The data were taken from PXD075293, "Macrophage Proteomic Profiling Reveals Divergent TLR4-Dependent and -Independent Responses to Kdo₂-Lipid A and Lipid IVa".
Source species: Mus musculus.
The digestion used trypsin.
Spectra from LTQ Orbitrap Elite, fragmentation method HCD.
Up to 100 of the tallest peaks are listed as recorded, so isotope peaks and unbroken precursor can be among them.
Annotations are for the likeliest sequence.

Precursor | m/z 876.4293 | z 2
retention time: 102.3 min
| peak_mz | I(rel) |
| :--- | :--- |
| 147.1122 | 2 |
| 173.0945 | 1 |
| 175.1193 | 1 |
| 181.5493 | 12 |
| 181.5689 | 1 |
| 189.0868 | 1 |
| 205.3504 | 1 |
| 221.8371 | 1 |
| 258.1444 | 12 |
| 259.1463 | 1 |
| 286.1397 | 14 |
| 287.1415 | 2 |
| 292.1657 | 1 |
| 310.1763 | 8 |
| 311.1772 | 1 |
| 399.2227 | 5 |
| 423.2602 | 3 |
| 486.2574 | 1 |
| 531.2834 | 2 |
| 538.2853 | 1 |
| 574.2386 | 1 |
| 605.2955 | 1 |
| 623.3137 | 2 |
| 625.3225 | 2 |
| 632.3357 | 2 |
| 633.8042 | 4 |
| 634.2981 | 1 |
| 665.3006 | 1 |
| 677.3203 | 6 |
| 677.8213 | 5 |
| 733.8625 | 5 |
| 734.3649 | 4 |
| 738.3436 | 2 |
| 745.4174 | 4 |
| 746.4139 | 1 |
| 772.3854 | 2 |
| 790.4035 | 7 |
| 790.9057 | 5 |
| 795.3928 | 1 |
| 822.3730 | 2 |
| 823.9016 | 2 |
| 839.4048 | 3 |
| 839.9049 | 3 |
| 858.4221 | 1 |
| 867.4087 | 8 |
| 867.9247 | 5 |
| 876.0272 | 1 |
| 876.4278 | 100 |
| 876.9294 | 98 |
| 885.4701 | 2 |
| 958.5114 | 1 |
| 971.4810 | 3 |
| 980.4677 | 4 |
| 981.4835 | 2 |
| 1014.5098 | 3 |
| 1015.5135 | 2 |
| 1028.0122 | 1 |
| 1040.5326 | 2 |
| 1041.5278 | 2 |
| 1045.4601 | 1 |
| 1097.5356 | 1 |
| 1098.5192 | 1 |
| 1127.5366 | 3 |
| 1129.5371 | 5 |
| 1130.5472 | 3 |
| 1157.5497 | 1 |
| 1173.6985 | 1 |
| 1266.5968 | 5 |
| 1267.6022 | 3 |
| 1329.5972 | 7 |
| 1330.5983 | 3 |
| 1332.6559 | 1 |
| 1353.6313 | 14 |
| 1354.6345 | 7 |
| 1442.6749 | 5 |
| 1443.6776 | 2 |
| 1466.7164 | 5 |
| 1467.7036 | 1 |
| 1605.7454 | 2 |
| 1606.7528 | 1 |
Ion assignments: 147.1122 [y1]; 310.1763 [y2]; 423.2602 [y3]; 538.2853 [y4]; 625.3225 [y5]; 772.3854 [y6]; 885.4701 [y7]; 1014.5098 [y8]; 1129.5371 [y9]; 1266.5968 [y10]; 633.8042 [y10++]; 1353.6313 [y11]; 677.3203 [y11++]; 1466.7164 [y12]; 733.8625 [y12++]; 790.4035 [y13++]; 286.1397 [b2]; 399.2227 [b3]; 486.2574 [b4]; 623.3137 [b5]; 738.3436 [b6]; 980.4677 [b8]; 1127.5366 [b9]; 1329.5972 [b11]; 665.3006 [b11++]; 1442.6749 [b12]; 1605.7454 [b13]; 292.1657 [y2-H2O]; 258.1444 [a2]; 876.4278 [precursor++]; 259.1463 [a2 13C]; 287.1415 [b2 13C]; 311.1772 [y2 13C]; 677.8213 [y11++ 13C]; 734.3649 [y12++ 13C]; 790.9057 [y13++ 13C]; 876.9294 [precursor++ 13C]; 1015.5135 [y8 13C]; 1130.5472 [y9 13C]; 1267.6022 [y10 13C]; 1330.5983 [b11 13C]; 1354.6345 [y11 13C]; 1443.6776 [b12 13C]; 1606.7528 [b13 13C]
Proposed sequence: [+57.0215]-DLISHDELFSDIYK
Est. probability: 45%
Runners-up: D[+57.0215]LISHDELFSDIYK 45%
The peaks do not settle the modification site.
Protein's organism: Mus musculus
Precursor neutral mass: 1750.844 Da